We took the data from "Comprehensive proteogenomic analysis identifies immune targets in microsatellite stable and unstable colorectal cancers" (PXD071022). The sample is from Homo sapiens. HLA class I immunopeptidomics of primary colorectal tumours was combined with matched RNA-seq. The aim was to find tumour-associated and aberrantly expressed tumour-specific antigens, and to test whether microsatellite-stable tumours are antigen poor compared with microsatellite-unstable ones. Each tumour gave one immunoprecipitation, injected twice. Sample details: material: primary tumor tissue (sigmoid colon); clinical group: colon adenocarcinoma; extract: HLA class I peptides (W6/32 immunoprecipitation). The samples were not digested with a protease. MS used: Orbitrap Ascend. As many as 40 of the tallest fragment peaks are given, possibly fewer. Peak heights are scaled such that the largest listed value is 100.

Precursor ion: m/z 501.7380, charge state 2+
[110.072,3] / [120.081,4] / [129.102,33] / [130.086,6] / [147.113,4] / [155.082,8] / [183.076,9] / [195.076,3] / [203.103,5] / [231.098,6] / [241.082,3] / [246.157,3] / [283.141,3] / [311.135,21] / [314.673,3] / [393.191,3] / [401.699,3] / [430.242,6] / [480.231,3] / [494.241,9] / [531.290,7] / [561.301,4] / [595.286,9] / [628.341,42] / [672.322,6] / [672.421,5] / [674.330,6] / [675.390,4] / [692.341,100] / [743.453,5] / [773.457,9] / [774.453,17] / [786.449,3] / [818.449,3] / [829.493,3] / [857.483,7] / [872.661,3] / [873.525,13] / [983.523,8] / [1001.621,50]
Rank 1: [Gln->pyro-Glu]-QAQPTTM[Oxidation]AR (confident, 99%)
Molecular formula: C40H67N13O15S | Calculated mass: 1001.4600 Da | Precursor error: +1.4 ppm | Intensity explained: 52% | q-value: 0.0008 | Protein match: Kappa-casein (CSN3, P02668) | Residues: 110-118
Explained peaks: a2 155.082 | b2 183.076 | y2 246.157 | a3 283.141 | b3 311.135 | y3 393.191 | y7-H2O++ 401.699 | y4-CH4SO 430.242 | y4 494.241 | y5-CH4SO 531.290 | y5 595.286 | y6-CH4SO 628.341 | y6-H2O 674.330 | y6 692.341